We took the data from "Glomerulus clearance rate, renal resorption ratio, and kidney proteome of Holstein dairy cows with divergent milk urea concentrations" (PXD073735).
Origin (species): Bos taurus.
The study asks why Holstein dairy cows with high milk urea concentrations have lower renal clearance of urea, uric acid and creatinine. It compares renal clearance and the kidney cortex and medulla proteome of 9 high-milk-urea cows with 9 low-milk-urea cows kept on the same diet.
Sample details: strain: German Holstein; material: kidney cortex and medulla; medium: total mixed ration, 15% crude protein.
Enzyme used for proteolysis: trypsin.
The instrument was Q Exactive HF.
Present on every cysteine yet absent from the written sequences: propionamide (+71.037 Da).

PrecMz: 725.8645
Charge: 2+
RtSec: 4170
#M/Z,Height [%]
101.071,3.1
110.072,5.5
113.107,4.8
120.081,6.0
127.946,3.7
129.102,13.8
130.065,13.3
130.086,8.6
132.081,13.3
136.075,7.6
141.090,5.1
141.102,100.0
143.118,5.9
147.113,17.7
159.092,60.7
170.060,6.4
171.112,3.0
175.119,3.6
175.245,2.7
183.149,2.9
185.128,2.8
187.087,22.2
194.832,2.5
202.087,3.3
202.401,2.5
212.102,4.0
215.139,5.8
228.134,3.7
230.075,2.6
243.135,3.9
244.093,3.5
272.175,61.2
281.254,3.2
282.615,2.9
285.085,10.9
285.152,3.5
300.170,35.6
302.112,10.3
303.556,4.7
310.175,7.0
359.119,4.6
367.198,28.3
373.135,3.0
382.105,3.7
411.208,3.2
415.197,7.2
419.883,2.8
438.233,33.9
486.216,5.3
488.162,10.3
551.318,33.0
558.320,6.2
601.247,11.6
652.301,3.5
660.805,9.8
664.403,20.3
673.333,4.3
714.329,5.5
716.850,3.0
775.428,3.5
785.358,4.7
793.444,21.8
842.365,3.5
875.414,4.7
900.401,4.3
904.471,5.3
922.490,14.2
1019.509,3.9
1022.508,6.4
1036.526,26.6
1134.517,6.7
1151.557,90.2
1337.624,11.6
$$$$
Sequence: IWDNEEILAGYK (high)
Modified residues: none
Elemental formula: C67H99N15O21
Matched intensity: 66%
Cleavages seen: 11 of 11
Residues whose order the peaks leave open: none
Matched peaks:
147.113,y1
310.175,y2
367.198,y3
438.233,y4
551.318,y5
664.403,y6
793.444,y7
922.490,y8
1036.526,y9
1151.557,y10
1337.624,y11
300.170,b2
415.197,b3
900.401,b7
129.102,y1-H2O
130.086,y1-NH3
775.428,y7-H2O
904.471,y8-H2O
1019.509,y9-NH3
1134.517,y10-NH3
660.805,y11-NH3 2+
272.175,a2
716.850,precursor-H2O 2+
185.128,internal LA
215.139,internal EI-CO
230.075,internal DN
243.135,internal EI
244.093,internal NE
302.112,internal WD
359.119,internal DNE
373.135,internal NEE
486.216,internal NEEI
488.162,internal DNEE
136.075,immonium Y
159.092,immonium W